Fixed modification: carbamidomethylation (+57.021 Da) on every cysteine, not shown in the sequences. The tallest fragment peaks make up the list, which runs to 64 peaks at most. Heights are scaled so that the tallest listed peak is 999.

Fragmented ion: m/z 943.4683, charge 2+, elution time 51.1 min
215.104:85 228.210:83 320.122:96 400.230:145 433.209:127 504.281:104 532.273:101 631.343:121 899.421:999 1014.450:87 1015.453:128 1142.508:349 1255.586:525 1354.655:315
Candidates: {"LGFDVVIQDPEEGSPAGR": "90%"}
PTMs: none
Chemical formula: C82H128N22O29
Theoretical neutral mass: 1884.9218 Da
Mass error: +0.2 ppm
Explained intensity: 94%
Cleavages seen: 7 of 17
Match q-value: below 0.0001
From protein: N5-carboxyaminoimidazole ribonucleotide synthase (purK, A0A0H3CBG8)
Position in protein: 31-48
Neutral mass: 1884.922 Da
Order not fixed by the main ion series: L1-D4, P10-S14, P15-R18
Assigned peaks: 400.230 y4; 899.421 y9; 1014.450 y10; 1142.508 y11; 1255.586 y12; 1354.655 y13; 433.209 b4; 532.273 b5; 631.343 b6; 504.281 a5; 215.104 internal-DV; 320.122 internal-GFD

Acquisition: The sample is from Caulobacter vibrioides. Conditions of this sample: strain: NA1000 derivative; material: cells; extract: anti-FLAG co-immunoprecipitation after formaldehyde crosslinking. The digesting enzyme was trypsin. Instrument = Q Exactive Plus; fragmentation = HCD.